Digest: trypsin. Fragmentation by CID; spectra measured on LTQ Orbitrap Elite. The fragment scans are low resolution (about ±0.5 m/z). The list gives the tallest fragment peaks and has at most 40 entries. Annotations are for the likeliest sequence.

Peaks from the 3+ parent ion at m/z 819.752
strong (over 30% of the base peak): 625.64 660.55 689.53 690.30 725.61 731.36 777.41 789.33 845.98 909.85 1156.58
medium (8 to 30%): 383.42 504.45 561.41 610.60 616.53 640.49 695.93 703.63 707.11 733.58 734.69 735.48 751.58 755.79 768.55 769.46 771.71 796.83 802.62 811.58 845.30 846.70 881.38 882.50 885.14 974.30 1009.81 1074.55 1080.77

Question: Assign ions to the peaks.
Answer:
383.42,y3 +HVQ
640.49,y5 +EQ
768.55,y6 +Q
1009.81,y8 +QI
1080.77,y9 +A
846.70,y14^2+
777.41,y19^3+
504.45,b8^2+
625.64,b10^2+ +EL
689.53,b11^2+ +Q
789.33,b13^2+ +AQ
909.85,b15^2+ +IQ
974.30,b16^2+ +E
1156.58,b19^2+ +QHV
751.58,y6-NH3
616.53,b10-H2O^2+
769.46,y6 13C

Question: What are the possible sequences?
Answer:
* KLHEEEIQELQAQIQEQHVQ [very high, 99%]

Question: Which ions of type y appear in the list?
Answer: y3, y5, y6, y8, y9, y14 and y19.